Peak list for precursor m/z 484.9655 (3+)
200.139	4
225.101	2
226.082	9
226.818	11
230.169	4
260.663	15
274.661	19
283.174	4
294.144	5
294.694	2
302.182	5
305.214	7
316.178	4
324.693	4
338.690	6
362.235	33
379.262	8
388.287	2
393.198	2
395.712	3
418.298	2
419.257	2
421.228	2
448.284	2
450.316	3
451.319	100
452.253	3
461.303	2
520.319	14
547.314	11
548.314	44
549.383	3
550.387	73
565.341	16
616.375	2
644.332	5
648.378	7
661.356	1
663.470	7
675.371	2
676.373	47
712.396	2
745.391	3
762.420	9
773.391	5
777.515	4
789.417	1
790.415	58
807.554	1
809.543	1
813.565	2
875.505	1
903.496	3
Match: (+304.21)-GWQNLVK(+304.21) (99%)
Mods: a TMTpro tag on the N-terminus and a TMTpro tag on K7 | Calculated monoisotopic mass: 1451.8746 Da | Backbone bonds with an ion: 6 of 6 | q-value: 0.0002 | Species: Bdellovibrio bacteriovorus | Order not fixed by the main ion series: none
Fragment ions: 451.319 = y1 | 550.387 = y2 | 663.470 = y3 | 777.515 = y4 | 362.235 = b1 | 548.314 = b2 | 676.373 = b3 | 790.415 = b4 | 903.496 = b5 | 773.391 = b4-NH3 | 520.319 = a2 | 648.378 = a3 | 762.420 = a4 | 875.505 = a5 | 305.214 = intact tag

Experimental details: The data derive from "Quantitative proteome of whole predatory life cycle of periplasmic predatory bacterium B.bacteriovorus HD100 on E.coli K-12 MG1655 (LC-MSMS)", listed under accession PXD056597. Species sampled: Bdellovibrio bacteriovorus HD100. Sample conditions: strain: HD100 and K-12 MG1655; material: cell pellet; genotype: wild type; medium: Ca/HEPES buffer. The enzyme used for digestion was trypsin. Instrument: Orbitrap Fusion Lumos.